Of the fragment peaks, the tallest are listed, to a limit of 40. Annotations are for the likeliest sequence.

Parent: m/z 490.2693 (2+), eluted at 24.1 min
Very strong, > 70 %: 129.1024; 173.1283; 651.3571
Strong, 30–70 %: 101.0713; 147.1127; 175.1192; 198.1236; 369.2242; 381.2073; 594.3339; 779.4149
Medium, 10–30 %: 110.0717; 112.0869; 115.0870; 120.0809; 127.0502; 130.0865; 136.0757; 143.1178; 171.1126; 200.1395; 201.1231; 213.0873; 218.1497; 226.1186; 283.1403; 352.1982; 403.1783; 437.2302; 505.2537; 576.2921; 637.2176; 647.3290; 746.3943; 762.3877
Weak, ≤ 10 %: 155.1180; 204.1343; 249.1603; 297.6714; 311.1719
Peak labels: y1 +R 175.1192, y3 +PP 369.2242, y5 +PQ 594.3339, y5++ 297.6714, y6 +G 651.3571, y7 +Q 779.4149, b2 +SL 201.1231, y3-NH3 352.1982, y7-NH3 762.3877, b3-H2O 311.1719, a2 173.1283, int(QGP) 283.1403, Imm-Q 101.0713, Imm-R-NH3 112.0869
Peptide: SLQGPQPPR (confident)
Modified residues: none
Calculated monoisotopic mass: 978.5247 Da
Matched intensity: 46%
Bond coverage: 5 of 8
Protein: Serpin A11 (SERPINA11, Q86U17)
Precursor neutral mass: 978.524 Da
Residues whose order the peaks leave open: S1-L2, P5-Q6

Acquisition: This sample is of Homo sapiens origin. Recorded for this sample: material: liver tissue; method: LC-MS/MS, Q Exactive HF. Protease used: trypsin. MS2 fragmentation method: HCD.